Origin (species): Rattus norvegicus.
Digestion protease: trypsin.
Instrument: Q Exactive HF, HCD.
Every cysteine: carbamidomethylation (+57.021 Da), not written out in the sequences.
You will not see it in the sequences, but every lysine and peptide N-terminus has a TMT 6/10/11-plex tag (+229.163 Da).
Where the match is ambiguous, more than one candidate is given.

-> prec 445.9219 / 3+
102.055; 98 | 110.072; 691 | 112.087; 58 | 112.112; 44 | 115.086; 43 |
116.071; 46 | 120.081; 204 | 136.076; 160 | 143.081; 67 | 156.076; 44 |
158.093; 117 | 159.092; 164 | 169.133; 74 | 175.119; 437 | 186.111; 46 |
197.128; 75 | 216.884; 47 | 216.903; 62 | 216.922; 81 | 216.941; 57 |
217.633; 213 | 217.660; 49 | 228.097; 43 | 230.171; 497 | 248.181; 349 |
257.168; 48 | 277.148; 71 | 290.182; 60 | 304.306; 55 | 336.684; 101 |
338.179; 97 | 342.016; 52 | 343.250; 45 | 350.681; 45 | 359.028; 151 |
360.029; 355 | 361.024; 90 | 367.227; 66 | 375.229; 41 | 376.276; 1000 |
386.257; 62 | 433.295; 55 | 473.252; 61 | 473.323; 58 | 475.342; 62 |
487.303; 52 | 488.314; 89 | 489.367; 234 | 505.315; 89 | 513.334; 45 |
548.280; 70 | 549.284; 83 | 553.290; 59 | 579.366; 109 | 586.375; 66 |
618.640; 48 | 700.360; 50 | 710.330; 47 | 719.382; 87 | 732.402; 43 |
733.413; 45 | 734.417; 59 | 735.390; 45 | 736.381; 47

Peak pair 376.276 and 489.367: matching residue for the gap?
The two peaks differ by 113.091; this matches leucine or isoleucine (L/I), residue mass 113.084.

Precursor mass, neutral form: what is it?
Using (m/z − 1.00728) × 3, the mass is 1334.744 Da.

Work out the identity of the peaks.
376.276 = y1, 489.367 = y2, 367.227 = b1, 553.290 = b3, 277.148 = b3^2+, 700.360 = b4, 350.681 = b4^2+, 102.055 = imm(E), 110.072 = imm(H), 120.081 = imm(F), 230.171 = whole tag

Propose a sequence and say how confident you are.
HEGFM[+15.9949]LK - firm